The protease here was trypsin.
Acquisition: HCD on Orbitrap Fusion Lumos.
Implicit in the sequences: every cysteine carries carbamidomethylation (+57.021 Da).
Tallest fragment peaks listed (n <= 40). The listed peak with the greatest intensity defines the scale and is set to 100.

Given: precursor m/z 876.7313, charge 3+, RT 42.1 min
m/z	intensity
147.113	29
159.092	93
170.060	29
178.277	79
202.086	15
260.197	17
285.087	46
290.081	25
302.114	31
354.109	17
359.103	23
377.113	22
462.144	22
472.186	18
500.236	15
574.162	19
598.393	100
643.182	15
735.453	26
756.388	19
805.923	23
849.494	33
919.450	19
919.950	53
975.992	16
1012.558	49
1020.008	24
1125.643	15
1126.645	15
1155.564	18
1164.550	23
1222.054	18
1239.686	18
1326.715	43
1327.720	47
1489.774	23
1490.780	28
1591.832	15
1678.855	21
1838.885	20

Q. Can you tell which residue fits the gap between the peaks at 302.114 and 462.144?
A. Measured gap 160.030 versus residue mass 160.031: a match to cysteine (C) with carbamidomethylation.

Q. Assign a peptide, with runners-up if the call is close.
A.
1) WDCESICSTYSNLYNHPQLIK, 99%

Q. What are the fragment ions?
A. y5 = 598.393, imm. W = 159.092, y8 = 1012.558, y11 iso1 = 1327.720, y11 = 1326.715, y7 = 849.494, b2 = 302.114, y1 = 147.113, y12 iso1 = 1490.780, y6 = 735.453, internal CE = 290.081, y12 = 1489.774, internal CES-18 = 359.103, b3 = 462.144, internal CES = 377.113, y15(2+) = 919.450, y10 = 1239.686, y2 = 260.197, y16(2+) = 975.992, y9 iso1 = 1126.645, y9 = 1125.643

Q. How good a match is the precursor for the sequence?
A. Error in ppm: -2.4 (calculated m/z 876.7334).

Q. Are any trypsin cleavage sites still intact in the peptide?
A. Zero missed sites.

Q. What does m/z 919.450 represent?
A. The peak at m/z 919.450 is the ion y15(2+), which here means the last 15 residues (CSTYSNLYNHPQLIK), charge 2+.

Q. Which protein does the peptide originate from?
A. Protein LTV1 homolog (LTV1, Q96GA3, Homo sapiens), residues 348 to 368 (other genes whose proteins hold it: 1).